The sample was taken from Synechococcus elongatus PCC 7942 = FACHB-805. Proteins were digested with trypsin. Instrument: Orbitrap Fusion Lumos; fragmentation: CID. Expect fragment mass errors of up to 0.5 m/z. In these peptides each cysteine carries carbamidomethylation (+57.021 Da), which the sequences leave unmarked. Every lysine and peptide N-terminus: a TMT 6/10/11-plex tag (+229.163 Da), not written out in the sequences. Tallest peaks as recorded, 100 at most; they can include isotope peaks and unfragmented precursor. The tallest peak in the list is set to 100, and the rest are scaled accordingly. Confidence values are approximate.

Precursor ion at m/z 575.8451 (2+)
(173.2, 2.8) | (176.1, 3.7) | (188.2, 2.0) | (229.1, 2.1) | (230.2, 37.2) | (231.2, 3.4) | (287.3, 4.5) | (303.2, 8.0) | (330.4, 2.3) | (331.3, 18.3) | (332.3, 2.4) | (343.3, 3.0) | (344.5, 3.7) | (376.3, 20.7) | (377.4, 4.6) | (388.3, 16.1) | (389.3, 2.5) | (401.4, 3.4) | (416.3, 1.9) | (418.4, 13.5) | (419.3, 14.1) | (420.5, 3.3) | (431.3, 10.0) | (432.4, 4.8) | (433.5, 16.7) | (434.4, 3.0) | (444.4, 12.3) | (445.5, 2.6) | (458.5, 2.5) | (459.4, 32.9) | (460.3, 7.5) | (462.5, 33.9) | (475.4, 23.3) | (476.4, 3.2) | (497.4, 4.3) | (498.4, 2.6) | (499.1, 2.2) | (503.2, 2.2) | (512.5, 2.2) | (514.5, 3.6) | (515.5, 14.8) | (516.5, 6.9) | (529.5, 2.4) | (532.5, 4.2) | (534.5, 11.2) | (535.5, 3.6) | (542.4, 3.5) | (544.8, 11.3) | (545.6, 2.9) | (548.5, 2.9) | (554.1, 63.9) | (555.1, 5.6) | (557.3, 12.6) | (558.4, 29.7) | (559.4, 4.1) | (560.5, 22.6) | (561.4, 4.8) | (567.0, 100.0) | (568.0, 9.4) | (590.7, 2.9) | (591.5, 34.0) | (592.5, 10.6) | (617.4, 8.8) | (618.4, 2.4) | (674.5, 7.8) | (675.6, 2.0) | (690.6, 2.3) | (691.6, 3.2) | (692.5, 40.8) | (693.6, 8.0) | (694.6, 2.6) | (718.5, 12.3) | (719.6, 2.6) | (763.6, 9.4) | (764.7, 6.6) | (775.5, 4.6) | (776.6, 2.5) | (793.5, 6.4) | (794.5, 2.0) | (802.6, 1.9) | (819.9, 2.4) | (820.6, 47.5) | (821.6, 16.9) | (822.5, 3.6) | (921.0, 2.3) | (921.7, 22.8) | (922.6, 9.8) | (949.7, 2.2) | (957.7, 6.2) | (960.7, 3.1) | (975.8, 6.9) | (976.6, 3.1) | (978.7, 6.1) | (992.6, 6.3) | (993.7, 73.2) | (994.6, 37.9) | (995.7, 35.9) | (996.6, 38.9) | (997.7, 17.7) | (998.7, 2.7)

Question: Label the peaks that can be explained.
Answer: precursor-H2O++ at 567.0; y7 at 820.6; y5 at 692.5; y4 at 591.5; b3 at 459.4; b4 at 560.5; y1 at 376.3; b1 at 331.3; y7 13C at 821.6; y2 at 433.5; b2 at 388.3; b6 at 718.5; y3 at 534.5; y4 13C at 592.5; a3 at 431.3; y6 at 763.6; b5 at 617.4; a1 at 303.2; y5 13C at 693.6; y5-H2O at 674.5; b3 13C at 460.3; b4 13C at 561.4; y1 13C at 377.4; b7 at 775.5; y3 13C at 535.5; b4-H2O at 542.4; y2 13C at 434.4; b6 13C at 719.6; b7 13C at 776.6; b2 13C at 389.3; b5 13C at 618.4; y5-H2O 13C at 675.6; y2-NH3 at 416.3; y7-H2O at 802.6

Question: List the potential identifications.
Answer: {"TGATGTGK": "99%"}